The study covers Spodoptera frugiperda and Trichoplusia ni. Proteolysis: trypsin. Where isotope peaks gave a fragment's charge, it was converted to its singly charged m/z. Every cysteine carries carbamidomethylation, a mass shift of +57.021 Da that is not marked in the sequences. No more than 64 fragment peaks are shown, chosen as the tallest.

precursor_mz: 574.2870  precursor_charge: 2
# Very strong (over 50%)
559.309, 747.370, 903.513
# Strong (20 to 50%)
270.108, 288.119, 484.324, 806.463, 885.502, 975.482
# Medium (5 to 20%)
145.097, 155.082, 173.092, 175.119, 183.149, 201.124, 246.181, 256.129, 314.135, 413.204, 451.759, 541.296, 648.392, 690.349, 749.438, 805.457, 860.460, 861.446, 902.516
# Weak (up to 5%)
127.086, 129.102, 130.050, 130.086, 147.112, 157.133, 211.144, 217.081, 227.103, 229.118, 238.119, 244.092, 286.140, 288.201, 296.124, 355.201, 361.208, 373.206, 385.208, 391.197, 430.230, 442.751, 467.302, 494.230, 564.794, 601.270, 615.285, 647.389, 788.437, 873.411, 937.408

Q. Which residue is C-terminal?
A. Lysine, K.

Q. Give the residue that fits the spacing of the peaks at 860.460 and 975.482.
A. A residue mass of 115.027, that of aspartate (D), matches the observed gap of 115.022.

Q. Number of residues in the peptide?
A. 11 residues.

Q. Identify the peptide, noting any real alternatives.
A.
1. ATDIGMPTDVK, probability 0.99

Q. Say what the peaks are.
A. {"y1-H2O": 129.10, "y1-NH3": 130.09, "a2": 145.10, "y1": 147.11, "b2-H2O": 155.08, "b2": 173.09, "int. DI-CO": 201.12, "int. TD": 217.08, "int. DI": 229.12, "y2": 246.18, "b3-H2O": 270.11, "int. DIG": 286.14, "b3": 288.12, "int. PTD-H2O": 296.12, "int. PTD": 314.14, "y3": 361.21, "int. PTDV": 413.20, "y5-H2O": 541.30, "y5": 559.31, "y6": 690.35, "y7": 747.37, "y8": 860.46, "y9": 975.48}

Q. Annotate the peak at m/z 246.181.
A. That peak, m/z 246.181, is y2: the last 2 residues (VK), charge 1+.

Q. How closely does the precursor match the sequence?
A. Error in ppm: +0.3 (calculated m/z 574.2868).